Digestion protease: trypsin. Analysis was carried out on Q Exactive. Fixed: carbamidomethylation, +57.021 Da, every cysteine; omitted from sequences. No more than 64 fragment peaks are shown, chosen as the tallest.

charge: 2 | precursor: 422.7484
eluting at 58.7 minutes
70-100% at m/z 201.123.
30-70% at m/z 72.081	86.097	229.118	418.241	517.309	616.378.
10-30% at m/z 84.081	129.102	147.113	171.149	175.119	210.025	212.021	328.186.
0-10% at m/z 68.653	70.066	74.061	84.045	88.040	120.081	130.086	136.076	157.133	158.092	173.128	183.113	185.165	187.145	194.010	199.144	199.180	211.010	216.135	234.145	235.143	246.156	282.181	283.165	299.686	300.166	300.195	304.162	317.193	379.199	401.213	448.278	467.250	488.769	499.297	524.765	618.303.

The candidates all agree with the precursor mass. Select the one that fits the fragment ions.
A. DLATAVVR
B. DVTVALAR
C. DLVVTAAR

C. How many b and y ions match? 3 for A, 2 for B and 8 for C.

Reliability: confident
Fragment ions: 72.081: immonium V, 74.061: immonium T, 86.097: immonium L/I, 88.040: a_1+, 158.092: y_1-NH3+, 171.149: internal VV-CO, 175.119: y_1+, 199.144: internal VV, 201.123: a_2+, 229.118: b_2+, 246.156: y_2+, 299.686: y_6-H2O++, 300.166: y_3-NH3+, 300.195: a_3+, 317.193: y_3+, 328.186: b_3+, 401.213: y_4-NH3+, 418.241: y_4+, 499.297: y_5-H2O+, 517.309: y_5+, 616.378: y_6+